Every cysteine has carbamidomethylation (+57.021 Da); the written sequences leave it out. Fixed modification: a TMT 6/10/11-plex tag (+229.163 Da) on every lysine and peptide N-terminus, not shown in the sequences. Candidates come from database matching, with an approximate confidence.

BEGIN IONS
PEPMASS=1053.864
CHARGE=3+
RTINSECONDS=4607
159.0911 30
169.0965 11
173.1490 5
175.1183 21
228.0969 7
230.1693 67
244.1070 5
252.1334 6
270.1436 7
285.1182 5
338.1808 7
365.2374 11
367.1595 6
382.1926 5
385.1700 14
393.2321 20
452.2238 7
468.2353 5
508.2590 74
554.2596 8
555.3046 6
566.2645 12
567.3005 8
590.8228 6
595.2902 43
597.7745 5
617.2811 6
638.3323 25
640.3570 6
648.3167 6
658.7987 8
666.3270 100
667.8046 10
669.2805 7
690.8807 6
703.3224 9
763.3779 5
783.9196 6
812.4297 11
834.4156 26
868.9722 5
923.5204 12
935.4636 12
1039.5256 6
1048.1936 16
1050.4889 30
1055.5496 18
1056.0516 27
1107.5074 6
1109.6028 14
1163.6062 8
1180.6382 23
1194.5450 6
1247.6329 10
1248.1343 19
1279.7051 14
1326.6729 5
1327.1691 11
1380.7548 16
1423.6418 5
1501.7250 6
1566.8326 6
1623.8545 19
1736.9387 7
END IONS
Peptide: YDSAPATDGSGTALGWTVAWKNNYR
Reliability: 99%
Elemental formula: C136[13C]8H213N35[15N]2O43; Intensity explained: 89%; Protein match: Streptavidin (P22629); Location: 84-108; Protein's organism: Streptomyces avidinii; Order not shown by the fragments: G11-A13
Peak identities: 666.3270 b4+; 508.2590 b2+; 230.1693 cleaved tag; 595.2902 b3+; 1050.4889 b8+; 159.0911 imm(W); 1056.0516 y17++ isotope; 834.4156 b6+; 638.3323 a4+; 1180.6382 y7+; 175.1183 y1+; 393.2321 b1+; 1623.8545 y11+; 1248.1343 y21++ isotope; 1055.5496 y17++; 1380.7548 y9+; 1048.1936 p-NH3+++; 385.1700 int. PATD; 1109.6028 y6+; 1279.7051 y8+; 923.5204 y5+; 935.4636 b7+; 566.2645 y4+; 365.2374 a1+; 169.0965 int. AP; 1327.1691 y23++ isotope; 812.4297 y11++; 1247.6329 y21++; 567.3005 a3+; 1736.9387 y12+; 270.1436 int. PAT; 338.1808 y2+; 452.2238 y3+; 555.3046 y6++; 1107.5074 b9+; 648.3167 b4-H2O+; 640.3570 y8++; 252.1334 int. PAT-H2O; 590.8228 y7++; 1194.5450 b10+; 783.9196 y10++; 1566.8326 y10+; 690.8807 y9++; 1423.6418 b13+; 1326.6729 y23++; 244.1070 int. GW; 763.3779 b5+; 868.9722 y12++

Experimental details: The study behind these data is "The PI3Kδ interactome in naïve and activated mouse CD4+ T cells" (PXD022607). Sample: Mus musculus. The sample: material: CD4+ T cell blasts; extract: streptavidin affinity purification; mixed: p110δ-AviTag vs control pull-down, unstimulated vs TCR-stimulated. Enzymatic digestion was performed using trypsin. Peptides were fragmented with HCD and the spectra were recorded on Q Exactive Plus.